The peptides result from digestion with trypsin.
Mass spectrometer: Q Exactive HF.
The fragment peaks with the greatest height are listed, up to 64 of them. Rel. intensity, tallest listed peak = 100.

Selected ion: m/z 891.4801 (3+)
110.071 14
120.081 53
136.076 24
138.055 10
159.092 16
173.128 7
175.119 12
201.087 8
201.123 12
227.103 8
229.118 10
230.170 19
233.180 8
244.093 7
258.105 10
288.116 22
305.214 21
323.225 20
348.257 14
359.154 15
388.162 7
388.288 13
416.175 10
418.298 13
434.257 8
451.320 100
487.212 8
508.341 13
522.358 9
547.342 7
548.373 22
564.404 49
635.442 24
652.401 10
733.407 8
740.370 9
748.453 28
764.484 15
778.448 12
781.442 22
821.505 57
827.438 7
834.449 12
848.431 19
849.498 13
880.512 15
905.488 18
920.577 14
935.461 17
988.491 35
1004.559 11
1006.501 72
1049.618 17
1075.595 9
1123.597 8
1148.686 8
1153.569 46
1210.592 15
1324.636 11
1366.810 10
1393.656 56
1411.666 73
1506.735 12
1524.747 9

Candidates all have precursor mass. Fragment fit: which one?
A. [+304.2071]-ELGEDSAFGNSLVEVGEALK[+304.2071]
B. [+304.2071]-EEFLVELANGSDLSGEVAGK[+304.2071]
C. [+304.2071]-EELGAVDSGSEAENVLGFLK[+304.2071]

Option A. For the b and y ions, the match counts are 19 for A, 3 for B and 4 for C.

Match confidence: 99%
Annotated peaks:
F immonium: 120.08
internal-SL-CO: 173.13
internal-EA: 201.09
internal-SL: 201.12
internal-VE: 229.12
tag ion: 305.21
b1+: 434.26
y1+: 451.32
b2+: 547.34
y2+: 564.40
y3+: 635.44
b4+: 733.41
y4+: 764.48
y5+: 821.51
b5+: 848.43
y6+: 920.58
b6+: 935.46
b7-H2O+: 988.49
b7+: 1006.50
y7+: 1049.62
y8+: 1148.69
b8+: 1153.57
b9+: 1210.59
b10+: 1324.64
b11-H2O+: 1393.66
b11+: 1411.67
b12-H2O+: 1506.74
b12+: 1524.75